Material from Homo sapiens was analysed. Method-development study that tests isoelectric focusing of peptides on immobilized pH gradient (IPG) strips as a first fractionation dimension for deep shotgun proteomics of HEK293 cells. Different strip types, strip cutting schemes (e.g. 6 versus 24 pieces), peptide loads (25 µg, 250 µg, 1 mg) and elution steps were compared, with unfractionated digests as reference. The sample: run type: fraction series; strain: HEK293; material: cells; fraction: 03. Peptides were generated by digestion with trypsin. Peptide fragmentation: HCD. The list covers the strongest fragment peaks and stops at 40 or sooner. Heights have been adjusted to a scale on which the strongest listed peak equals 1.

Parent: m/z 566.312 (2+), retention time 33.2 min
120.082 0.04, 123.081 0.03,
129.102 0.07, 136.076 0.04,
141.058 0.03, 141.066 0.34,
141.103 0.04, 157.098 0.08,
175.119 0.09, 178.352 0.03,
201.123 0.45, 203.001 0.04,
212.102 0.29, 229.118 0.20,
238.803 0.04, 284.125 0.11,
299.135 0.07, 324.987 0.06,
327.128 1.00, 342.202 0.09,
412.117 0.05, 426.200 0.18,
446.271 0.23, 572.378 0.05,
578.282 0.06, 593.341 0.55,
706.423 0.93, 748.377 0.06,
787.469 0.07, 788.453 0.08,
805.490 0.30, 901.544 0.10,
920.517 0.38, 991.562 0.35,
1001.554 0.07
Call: (carb)-PADVIFATVR - 99%
Modified residues: carbamylation on the N-terminus
Calculated mass: 1130.6084 Da
Source protein: DNA replication licensing factor MCM7 (MCM7, P33993)
Protein's organism: Homo sapiens
Observed mass: 1130.609 Da
Order not fixed by the main ion series: A7-V9
Peak annotations:
327.128,b3+
706.423,y6+
593.341,y5+
201.123,internal TV
920.517,y8+
991.562,y9+
141.066,b1+
805.490,y7+
212.102,b2+
446.271,y4+
426.200,b4+
175.119,y1+
299.135,a3+
120.082,imm F